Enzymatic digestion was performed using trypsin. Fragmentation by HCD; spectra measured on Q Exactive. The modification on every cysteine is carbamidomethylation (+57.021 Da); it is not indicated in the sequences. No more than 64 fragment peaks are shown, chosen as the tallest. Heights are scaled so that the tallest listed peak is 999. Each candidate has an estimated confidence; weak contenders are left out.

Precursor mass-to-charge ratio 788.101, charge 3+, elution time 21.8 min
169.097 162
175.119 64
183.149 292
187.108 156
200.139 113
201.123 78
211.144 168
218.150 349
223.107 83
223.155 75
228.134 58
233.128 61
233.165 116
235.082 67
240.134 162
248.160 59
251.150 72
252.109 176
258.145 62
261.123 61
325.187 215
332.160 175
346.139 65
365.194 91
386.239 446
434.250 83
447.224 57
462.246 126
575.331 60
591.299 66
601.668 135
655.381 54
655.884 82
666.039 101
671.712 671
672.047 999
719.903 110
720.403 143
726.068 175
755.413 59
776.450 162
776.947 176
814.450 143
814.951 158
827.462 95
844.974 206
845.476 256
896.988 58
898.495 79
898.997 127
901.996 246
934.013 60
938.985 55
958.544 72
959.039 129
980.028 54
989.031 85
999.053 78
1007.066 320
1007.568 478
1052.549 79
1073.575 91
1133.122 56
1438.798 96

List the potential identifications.
VSYPINHIENIVRPVSSAPAAK 99%

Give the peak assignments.
218.150 y_2; 386.239 y_4; 827.462 y_9; 655.381 y_13++; 1438.798 y_14; 719.903 y_14++; 776.450 y_15++; 844.974 y_16++; 901.996 y_17++; 958.544 y_18++; 1007.066 y_19++; 671.712 y_19+++; 726.068 y_20+++; 187.108 b_2; 447.224 b_4; 989.031 b_18++; 200.139 y_2-H2O; 201.123 y_2-NH3; 169.097 b_2-H2O; 332.160 b_3-H2O; 980.028 b_18-H2O++; 240.134 int. APA; 325.187 int. PIN; 365.194 int. INH; 462.246 int. PINH; 575.331 int. PINHI; 655.884 y_13++ 13C; 672.047 y_19+++ 13C; 720.403 y_14++ 13C; 776.947 y_15++ 13C; 845.476 y_16++ 13C; 959.039 y_18++ 13C; 1007.568 y_19++ 13C